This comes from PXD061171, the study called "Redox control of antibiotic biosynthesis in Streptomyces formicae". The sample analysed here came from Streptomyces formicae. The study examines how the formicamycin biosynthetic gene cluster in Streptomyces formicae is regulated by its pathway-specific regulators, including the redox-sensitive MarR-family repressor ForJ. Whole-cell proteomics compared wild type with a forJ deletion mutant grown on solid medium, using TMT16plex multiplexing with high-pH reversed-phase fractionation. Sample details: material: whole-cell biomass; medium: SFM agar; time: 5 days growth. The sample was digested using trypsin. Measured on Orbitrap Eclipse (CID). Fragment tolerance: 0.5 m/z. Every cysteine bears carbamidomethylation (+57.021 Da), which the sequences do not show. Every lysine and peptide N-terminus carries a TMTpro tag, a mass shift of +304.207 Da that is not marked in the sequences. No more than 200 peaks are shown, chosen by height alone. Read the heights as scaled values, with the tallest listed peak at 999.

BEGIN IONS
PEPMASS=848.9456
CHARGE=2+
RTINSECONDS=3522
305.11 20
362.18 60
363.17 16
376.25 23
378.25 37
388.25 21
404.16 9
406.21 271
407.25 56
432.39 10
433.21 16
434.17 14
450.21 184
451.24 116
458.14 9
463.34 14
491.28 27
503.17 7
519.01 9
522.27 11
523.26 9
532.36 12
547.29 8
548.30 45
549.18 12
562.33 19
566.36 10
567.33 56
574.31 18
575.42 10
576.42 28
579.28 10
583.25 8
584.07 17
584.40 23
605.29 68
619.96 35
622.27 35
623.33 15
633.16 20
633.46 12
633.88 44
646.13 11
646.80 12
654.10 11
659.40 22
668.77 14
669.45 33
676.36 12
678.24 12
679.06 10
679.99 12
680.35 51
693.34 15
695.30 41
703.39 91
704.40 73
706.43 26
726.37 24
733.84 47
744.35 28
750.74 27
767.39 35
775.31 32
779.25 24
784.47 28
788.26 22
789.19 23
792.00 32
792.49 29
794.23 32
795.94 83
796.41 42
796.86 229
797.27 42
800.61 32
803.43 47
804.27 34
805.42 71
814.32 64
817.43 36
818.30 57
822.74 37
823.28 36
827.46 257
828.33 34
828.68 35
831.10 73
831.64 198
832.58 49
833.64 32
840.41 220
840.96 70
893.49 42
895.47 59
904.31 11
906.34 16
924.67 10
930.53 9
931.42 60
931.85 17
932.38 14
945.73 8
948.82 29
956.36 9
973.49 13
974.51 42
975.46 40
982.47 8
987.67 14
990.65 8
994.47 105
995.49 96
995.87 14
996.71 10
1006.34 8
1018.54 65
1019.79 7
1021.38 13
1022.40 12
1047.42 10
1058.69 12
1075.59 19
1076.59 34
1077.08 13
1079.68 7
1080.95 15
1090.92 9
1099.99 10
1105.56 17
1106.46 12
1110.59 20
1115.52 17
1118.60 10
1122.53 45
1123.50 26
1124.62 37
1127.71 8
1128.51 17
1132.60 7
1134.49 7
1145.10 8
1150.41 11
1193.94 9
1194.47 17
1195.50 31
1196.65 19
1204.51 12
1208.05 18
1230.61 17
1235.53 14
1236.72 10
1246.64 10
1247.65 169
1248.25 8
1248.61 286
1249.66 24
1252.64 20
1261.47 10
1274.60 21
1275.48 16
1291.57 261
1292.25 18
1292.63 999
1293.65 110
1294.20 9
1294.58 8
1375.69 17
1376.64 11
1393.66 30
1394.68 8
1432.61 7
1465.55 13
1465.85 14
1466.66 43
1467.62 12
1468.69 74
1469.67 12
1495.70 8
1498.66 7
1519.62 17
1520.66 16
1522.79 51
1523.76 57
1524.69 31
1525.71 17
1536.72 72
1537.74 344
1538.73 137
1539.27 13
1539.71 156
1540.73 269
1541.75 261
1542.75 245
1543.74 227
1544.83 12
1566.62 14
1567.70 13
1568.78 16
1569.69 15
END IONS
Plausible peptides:
  TPAETGLTGDQFR | high, 99%
Elemental formula: C67[13C]7H118N18[15N]2O25
Explained intensity: 18%
Source protein: DNA topoisomerase 1 (topA, A0ABY3WE57)
Location: 393-405
Taxon: Streptomyces formicae
Peak identities: 450.21 = y3, 622.27 = y5, 362.18 = y6++, 893.49 = y8, 994.47 = y9, 1291.57 = y12, 406.21 = b1, 703.39 = b4, 974.51 = b7, 1247.65 = b10, 1522.79 = b12, 305.11 = y2-NH3, 548.30 = y4-NH3, 605.29 = y5-NH3, 818.30 = y7-H2O, 1274.60 = y12-NH3, 378.25 = a1, 407.25 = b1 isotope, 549.18 = y4-NH3 isotope, 623.33 = y5 isotope, 1275.48 = y12-NH3 isotope, 1523.76 = b12 isotope